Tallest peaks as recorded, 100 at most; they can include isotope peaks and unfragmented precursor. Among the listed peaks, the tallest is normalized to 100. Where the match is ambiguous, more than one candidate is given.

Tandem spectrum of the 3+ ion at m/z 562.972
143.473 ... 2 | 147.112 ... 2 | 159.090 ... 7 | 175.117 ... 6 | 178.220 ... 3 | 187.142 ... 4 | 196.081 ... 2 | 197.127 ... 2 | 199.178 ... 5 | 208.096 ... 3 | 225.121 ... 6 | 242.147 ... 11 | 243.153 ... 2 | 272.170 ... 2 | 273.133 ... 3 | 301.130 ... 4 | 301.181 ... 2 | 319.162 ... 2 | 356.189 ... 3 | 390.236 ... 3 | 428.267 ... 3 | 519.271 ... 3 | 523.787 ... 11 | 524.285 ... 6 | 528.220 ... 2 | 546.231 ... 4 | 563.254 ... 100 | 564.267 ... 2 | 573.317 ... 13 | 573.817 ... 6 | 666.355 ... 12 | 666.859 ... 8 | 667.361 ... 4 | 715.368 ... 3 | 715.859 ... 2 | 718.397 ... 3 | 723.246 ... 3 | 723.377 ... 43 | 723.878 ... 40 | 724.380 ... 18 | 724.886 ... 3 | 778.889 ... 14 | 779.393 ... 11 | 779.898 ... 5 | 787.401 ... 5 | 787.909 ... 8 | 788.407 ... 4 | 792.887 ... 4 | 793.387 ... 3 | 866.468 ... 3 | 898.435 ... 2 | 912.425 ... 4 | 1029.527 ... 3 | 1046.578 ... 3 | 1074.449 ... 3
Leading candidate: LQNWVYNVLERPR
Certainty: 99%
Close rivals: none in contention
Chemical formula: C77H119N23O20; Monoisotopic mass: 1685.9002 Da; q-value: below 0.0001; Protein match: Potassium voltage-gated channel subfamily KQT member 4 (KCNQ4, P56696); Observed mass: 1685.894 Da; Order not shown by the fragments: Y6-E10
Assigned peaks:
| m/z | ion |
|---|---|
| 159.090 | immonium W |
| 175.117 | y1 |
| 225.121 | b2-NH3 |
| 242.147 | b2 |
| 243.153 | b2 iso1 |
| 272.170 | y2 |
| 356.189 | b3 |
| 428.267 | y3 |
| 523.787 | y8^2 |
| 524.285 | y8^2 iso1 |
| 563.254 | int. NWVY |
| 573.317 | y9^2 |
| 573.817 | y9^2 iso1 |
| 666.355 | y10^2 |
| 666.859 | y10^2 iso1 |
| 667.361 | y10^2 iso2 |
| 723.377 | y11^2 |
| 723.878 | y11^2 iso1 |
| 724.380 | y11^2 iso2 |
| 724.886 | y11^2 iso3 |
| 778.889 | y12-NH3^2 |
| 779.393 | y12-NH3^2 iso1 |
| 779.898 | y12-NH3^2 iso2 |
| 787.401 | y12^2 |
| 787.909 | y12^2 iso1 |
| 788.407 | y12^2 iso2 |
| 866.468 | y7-NH3 |
| 1029.527 | y8-NH3 |

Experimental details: The sample is from Homo sapiens. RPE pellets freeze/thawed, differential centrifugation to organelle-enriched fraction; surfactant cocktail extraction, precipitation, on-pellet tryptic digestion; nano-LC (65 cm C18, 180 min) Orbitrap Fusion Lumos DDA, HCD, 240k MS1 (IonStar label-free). Sample details: material: retinal pigment epithelium, organelle-enriched fraction; clinical group: early AMD (Minnesota Grading System stage 2). Digestion protease: trypsin. The peptides were measured on Orbitrap Fusion Lumos.